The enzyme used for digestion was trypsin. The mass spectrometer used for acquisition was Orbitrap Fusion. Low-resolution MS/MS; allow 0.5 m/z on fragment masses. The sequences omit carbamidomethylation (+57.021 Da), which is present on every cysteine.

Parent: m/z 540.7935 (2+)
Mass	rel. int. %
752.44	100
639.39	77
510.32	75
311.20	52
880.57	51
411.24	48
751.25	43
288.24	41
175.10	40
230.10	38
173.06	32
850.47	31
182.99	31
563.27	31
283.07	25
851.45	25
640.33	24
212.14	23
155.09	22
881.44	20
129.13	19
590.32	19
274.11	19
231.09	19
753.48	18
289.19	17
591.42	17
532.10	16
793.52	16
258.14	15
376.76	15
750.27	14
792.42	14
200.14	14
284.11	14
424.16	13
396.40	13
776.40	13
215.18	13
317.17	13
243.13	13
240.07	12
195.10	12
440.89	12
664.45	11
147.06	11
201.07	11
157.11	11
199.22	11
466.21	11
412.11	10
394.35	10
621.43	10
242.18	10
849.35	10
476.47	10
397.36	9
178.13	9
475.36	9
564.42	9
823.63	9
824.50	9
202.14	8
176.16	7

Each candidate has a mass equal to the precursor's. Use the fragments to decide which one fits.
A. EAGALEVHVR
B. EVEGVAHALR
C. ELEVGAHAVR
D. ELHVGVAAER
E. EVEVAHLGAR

The answer is A, EAGALEVHVR.

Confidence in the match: firm
Annotated peaks:
175.10	y1
274.11	y2
411.24	y3
510.32	y4
639.39	y5
752.44	y6
376.76	y6^2
880.57	y8
440.89	y8^2
476.47	y9^2
201.07	b2
258.14	b3
157.11	y1-H2O
182.99	b2-H2O
240.07	b3-H2O
424.16	b5-H2O
173.06	a2
230.10	a3
311.20	b4-H2O or y5-H2O^2
412.11	y3 13C
640.33	y5 13C
753.48	y6 13C
881.44	y8 13C